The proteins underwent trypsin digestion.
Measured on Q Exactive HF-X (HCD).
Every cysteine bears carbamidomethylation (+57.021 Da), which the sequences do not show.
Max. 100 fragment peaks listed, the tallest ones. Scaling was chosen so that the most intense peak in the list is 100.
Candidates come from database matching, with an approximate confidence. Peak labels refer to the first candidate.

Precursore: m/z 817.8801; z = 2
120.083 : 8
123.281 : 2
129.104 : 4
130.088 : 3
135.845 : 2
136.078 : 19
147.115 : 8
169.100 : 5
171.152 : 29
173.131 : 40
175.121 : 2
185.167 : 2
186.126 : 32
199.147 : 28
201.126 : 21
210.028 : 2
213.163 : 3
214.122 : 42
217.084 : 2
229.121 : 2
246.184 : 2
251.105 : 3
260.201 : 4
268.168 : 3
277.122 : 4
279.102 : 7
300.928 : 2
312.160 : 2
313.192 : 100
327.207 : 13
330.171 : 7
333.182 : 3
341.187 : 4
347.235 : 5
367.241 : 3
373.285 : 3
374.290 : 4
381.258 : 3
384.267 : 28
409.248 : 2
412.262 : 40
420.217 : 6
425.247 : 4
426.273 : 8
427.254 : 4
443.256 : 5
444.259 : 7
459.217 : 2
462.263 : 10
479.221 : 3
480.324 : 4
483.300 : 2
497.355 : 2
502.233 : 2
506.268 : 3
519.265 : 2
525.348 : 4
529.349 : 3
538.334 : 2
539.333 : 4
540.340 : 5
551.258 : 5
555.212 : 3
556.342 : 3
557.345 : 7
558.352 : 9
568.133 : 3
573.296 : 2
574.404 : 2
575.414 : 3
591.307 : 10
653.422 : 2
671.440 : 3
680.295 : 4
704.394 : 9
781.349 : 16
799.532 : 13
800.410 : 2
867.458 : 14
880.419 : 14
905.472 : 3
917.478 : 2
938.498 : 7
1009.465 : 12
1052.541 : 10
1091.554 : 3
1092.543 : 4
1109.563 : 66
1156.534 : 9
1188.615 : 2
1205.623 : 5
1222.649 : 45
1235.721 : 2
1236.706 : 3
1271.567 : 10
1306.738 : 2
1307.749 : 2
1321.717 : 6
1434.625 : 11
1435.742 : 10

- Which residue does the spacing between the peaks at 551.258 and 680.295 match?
  It works out to 129.037, which fits glutamate (E) (residue mass 129.043).

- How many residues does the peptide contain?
  14 residues in total.

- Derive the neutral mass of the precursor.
  The m/z less the proton mass (1.00728), all multiplied by 2, is 1633.746 Da.

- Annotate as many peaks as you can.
  immonium F 120.083
y1-H2O+ 129.104
y1-NH3+ 130.088
immonium Y 136.078
y1+ 147.115
a2+ 173.131
b2+ 201.126
int. EVT-H2O 312.160
int. EVT 330.171
y3+ 333.182
y4+ 420.217
int. EVTE 459.217
b4+ 479.221
y5+ 551.258
int. YDFE 555.212
y6+ 680.295
y7+ 781.349
y8+ 880.419
y9+ 1009.465
y10+ 1156.534
y11+ 1271.567
y12+ 1434.625

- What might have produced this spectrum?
  SIYDFEVTEMSGEK 0.99
Probably mixed in: VVNVIGNAYLEDTVK/2 at m/z 817.46, with b2+ 199.147, y2+ 246.184, b3+ 313.192, y3+ 347.235, b4+ 412.262, y4+ 462.263, b5+ 525.348, y5+ 591.307, y6+ 704.394, y7+ 867.458, y8+ 938.498, y9+ 1052.541, y10+ 1109.563, y11+ 1222.649, y12+ 1321.717